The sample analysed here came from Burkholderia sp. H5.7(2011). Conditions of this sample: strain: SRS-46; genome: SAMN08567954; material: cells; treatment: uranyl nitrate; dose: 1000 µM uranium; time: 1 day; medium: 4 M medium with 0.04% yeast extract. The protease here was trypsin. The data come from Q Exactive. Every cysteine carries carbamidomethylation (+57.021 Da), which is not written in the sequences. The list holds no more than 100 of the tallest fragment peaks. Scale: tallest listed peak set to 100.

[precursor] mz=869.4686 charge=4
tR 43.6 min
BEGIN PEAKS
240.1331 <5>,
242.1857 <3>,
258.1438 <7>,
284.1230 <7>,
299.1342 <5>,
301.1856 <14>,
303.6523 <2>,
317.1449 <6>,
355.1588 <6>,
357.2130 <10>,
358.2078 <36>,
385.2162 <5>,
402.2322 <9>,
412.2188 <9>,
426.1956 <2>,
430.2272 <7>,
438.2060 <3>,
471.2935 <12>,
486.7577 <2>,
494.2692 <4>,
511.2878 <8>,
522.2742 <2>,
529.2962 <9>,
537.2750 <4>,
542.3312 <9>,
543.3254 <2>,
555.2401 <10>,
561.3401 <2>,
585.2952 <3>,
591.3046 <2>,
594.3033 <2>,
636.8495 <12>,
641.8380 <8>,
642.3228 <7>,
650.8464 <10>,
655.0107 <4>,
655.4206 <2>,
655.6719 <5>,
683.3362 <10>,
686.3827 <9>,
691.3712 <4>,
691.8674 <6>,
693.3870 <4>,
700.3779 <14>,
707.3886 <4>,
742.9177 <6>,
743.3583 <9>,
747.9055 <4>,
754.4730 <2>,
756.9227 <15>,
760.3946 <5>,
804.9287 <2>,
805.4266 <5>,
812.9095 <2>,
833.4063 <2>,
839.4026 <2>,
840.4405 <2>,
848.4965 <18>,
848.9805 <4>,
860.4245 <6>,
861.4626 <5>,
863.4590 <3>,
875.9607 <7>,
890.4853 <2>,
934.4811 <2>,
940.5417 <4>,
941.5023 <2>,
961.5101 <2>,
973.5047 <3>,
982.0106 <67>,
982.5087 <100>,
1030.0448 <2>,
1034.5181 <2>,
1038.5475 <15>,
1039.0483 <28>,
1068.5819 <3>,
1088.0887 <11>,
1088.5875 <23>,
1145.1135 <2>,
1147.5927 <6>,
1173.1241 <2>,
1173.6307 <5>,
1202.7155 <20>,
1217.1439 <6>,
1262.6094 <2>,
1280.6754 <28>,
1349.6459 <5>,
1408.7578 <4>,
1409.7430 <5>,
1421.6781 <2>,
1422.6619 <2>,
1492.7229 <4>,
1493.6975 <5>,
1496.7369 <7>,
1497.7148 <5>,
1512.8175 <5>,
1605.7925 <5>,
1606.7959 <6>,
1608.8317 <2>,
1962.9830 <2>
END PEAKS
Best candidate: RLDQETKTASGIVIPDAAAEKPDQGEVLAIGPGK, almost certain
Modifications: none
Chemical formula: C150H252N42O52
Mass error: +2.5 ppm
Matched intensity: 68%
Bond coverage: 22 of 33
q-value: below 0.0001
From protein: Co-chaperonin GroES (groES, Q9ZFE1)
Measured neutral mass: 3473.845 Da
Order taken from the database: R1-D3, Q4-E5, K7-T8, P15-D16, A19-E20, P22-Q24, G25-E26, P32-K34
Ions assigned: [(240.13, "int. EK-H2O"), (258.14, "int. EK"), (284.12, "int. PDA"), (301.19, "y_3"), (317.14, "int. TASG"), (355.16, "int. PDAA"), (357.21, "int. SGIV"), (358.21, "y_4"), (385.22, "b_3"), (402.23, "int. TKTA"), (426.20, "int. PDAAA"), (471.29, "y_5"), (486.76, "b_8²⁺"), (522.27, "b_9²⁺"), (542.33, "y_6"), (555.24, "int. PDAAAE"), (585.30, "b_11-H2O²⁺"), (594.30, "b_11²⁺"), (641.84, "b_12-H2O²⁺"), (642.32, "b_5"), (650.85, "b_12²⁺"), (655.01, "y_20³⁺"), (655.42, "y_7"), (691.37, "b_13-H2O²⁺"), (691.87, "b_13-NH3²⁺"), (700.38, "b_13²⁺"), (743.36, "b_6"), (747.91, "b_14-H2O²⁺"), (754.47, "y_8"), (756.92, "b_14²⁺"), (760.39, "y_15-H2O²⁺"), (804.93, "y_16²⁺"), (840.44, "y_17²⁺"), (875.96, "y_18²⁺"), (940.54, "y_10"), (973.50, "y_20-NH3²⁺"), (982.01, "y_20²⁺"), (982.51, "y_20²⁺ 13C"), (1030.04, "y_21-NH3²⁺"), (1038.55, "y_21²⁺"), (1039.05, "y_21²⁺ 13C"), (1088.09, "y_22²⁺"), (1088.59, "y_22²⁺ 13C"), (1173.12, "y_24²⁺"), (1173.63, "y_24²⁺ 13C"), (1280.68, "y_13"), (1408.76, "y_14"), (1512.82, "b_14"), (1608.83, "y_16"), (1962.98, "y_20")]